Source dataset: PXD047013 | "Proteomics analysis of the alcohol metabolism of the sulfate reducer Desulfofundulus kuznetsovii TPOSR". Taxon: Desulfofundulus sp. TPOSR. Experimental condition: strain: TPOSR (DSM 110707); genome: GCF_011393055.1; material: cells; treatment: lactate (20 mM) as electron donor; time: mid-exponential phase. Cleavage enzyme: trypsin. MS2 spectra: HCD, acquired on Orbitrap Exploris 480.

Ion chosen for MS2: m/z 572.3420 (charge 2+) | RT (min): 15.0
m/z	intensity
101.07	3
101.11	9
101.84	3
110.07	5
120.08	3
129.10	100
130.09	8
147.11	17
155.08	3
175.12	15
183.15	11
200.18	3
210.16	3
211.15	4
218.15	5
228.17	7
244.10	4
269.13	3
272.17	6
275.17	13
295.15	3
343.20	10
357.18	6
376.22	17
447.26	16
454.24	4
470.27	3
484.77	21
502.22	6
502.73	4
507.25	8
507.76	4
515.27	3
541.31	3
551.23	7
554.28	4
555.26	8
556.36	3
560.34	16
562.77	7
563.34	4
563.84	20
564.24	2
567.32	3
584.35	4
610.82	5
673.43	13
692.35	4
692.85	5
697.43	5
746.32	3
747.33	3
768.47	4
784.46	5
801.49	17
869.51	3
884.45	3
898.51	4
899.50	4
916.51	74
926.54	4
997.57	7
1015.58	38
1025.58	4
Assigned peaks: {"101.07": "imm Q", "101.11": "a1", "129.10": "y1-H2O", "130.09": "y1-NH3", "147.11": "y1", "200.18": "a2", "210.16": "b2-H2O", "211.15": "b2-NH3", "218.15": "y2", "228.17": "b2", "244.10": "internal DQ", "275.17": "y3", "343.20": "b3", "357.18": "internal DQL", "376.22": "y4", "447.26": "y5", "454.24": "b4-NH3", "470.27": "internal DQLL", "560.34": "y6", "563.34": "p-H2O^2", "563.84": "p-NH3^2", "567.32": "b5-NH3", "584.35": "b5", "673.43": "y7", "697.43": "b6", "768.47": "b7", "784.46": "y8-NH3", "801.49": "y8", "869.51": "b8", "898.51": "y9-H2O", "899.50": "y9-NH3", "916.51": "y9", "926.54": "b9", "997.57": "b10", "1015.58": "y10"}
Top hit: KVDQLLATGAK, near certain, 99%
Calculated monoisotopic mass: 1142.6659 Da
Explained intensity: 74%
Bonds covered: 10 of 10
Measured neutral mass: 1142.669 Da
Order taken from the database: none